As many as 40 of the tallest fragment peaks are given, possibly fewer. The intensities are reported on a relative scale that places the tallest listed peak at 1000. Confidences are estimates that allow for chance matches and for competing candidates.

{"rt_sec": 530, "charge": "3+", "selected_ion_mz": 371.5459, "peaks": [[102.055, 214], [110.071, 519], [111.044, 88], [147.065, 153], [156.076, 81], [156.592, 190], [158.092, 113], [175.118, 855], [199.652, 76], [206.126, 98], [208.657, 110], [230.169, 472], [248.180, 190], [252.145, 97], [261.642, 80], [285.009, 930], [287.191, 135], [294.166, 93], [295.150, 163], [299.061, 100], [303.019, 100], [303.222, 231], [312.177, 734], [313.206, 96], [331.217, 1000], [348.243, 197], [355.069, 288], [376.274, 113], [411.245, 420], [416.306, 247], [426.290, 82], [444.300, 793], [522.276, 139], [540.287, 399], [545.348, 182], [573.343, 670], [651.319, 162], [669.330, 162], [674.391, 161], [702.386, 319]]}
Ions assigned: 175.12 y1 | 312.18 y2 | 156.59 y2 2+ | 411.25 y3 | 206.13 y3 2+ | 540.29 y4 | 669.33 y5 | 331.22 b1 | 444.30 b2 | 573.34 b3 | 702.39 b4 | 158.09 y1-NH3 | 294.17 y2-H2O | 295.15 y2-NH3 | 522.28 y4-H2O | 261.64 y4-H2O 2+ | 651.32 y5-H2O | 426.29 b2-H2O | 303.22 a1 | 416.31 a2 | 545.35 a3 | 674.39 a4 | 102.06 immonium E | 110.07 immonium H | 230.17 intact tag
Possible peptides:
#1 [TMT6plex]-TIEEVHR (prob. 0.99)
Molecular formula: C45[13C]4H82N13[15N]O15
Monoisotopic mass: 1111.6189 Da
Error: -2.7 ppm
Bonds covered: 6 of 6
From protein: Saccharopine dehydrogenase [NADP(+), L-glutamate-forming] (CTHT_0065790, G0SGC1)
Order taken from the database: none

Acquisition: The sample originates from Thermochaetoides thermophila. Conditions of this sample: strain: CGMCC 3.17990; material: mycelium; medium: CCM medium; time: 3 days growth; temperature: 30, 50 and 55 °C mixed in one TMT set; fraction: 5. Digest: trypsin. Run on Q Exactive Plus, fragmented with HCD.